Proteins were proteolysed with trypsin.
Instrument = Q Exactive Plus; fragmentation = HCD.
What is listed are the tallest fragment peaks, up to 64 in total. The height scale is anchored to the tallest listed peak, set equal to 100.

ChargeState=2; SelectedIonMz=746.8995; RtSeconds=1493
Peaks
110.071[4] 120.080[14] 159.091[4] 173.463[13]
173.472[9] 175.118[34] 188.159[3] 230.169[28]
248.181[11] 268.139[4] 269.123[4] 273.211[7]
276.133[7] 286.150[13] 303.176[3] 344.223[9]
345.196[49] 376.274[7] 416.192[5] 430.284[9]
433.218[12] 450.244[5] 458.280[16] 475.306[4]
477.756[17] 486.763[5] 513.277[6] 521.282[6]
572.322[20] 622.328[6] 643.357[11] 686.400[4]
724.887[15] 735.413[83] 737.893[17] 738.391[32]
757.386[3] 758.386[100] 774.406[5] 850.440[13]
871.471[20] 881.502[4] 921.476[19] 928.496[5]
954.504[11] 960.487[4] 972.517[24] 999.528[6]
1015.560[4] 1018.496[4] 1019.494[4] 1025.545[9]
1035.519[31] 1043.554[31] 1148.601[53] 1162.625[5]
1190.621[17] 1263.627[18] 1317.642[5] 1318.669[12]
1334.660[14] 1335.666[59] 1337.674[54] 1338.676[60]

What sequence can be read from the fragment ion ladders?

At charge 2+, a precursor m/z of 746.8995 gives a neutral mass of 1491.784 Da.

y ladder as read from the C-terminus, with water plus a proton (19.018) as the base:
y1 175.118: +156.100 = R
y2 303.176: +128.058 = Q
y3 450.244: +147.068 = F
y4 521.282: +71.038 = A
y5 622.328: +101.046 = T
y6 735.413: +113.085 = L/I
y7 850.440: +115.027 = D
y8 921.476: +71.036 = A
y9 1035.519: +114.043 = N
y10 1148.601: +113.082 = L/I
MH+ minus the last y ion: 344.19 = D with the terminal +229.16

b-ion ladder, read starting at the N-terminus, from a single proton (1.007):
b1 345.196: +344.189 = D with the terminal +229.16
b2 458.280: +113.084 = L/I
b3 572.322: +114.042 = N
b4 643.357: +71.035 = A
b5 758.386: +115.029 = D
b6 871.471: +113.085 = L/I
b7 972.517: +101.046 = T
b8 1043.554: +71.037 = A
b9 1190.621: +147.067 = F
b10 1318.669: +128.048 = Q
How far from the last b ion to MH+ minus water? 156.11 = R

matched_peptide = (+229.16)-DLNADLTAFQR; calculated_mass = 1491.788 Da. The masses do not tell L from I, so that choice is not read from the ladders.

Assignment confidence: 0.99
Peak labels:
* 120.080 = imm F
* 175.118 = y1
* 230.169 = tag ion
* 276.133 = internal FQ
* 286.150 = y2-NH3
* 303.176 = y2
* 345.196 = b1
* 430.284 = a2
* 433.218 = y3-NH3
* 450.244 = y3
* 458.280 = b2
* 521.282 = y4
* 572.322 = b3
* 622.328 = y5
* 643.357 = b4
* 735.413 = y6
* 737.893 = parent-H2O++
* 738.391 = parent-NH3++
* 758.386 = b5
* 850.440 = y7
* 871.471 = b6
* 921.476 = y8
* 954.504 = b7-H2O
* 972.517 = b7
* 1015.560 = a8
* 1018.496 = y9-NH3
* 1019.494 = y9-NH3 M+1
* 1025.545 = b8-H2O
* 1035.519 = y9
* 1043.554 = b8
* 1148.601 = y10
* 1162.625 = a9
* 1190.621 = b9
* 1318.669 = b10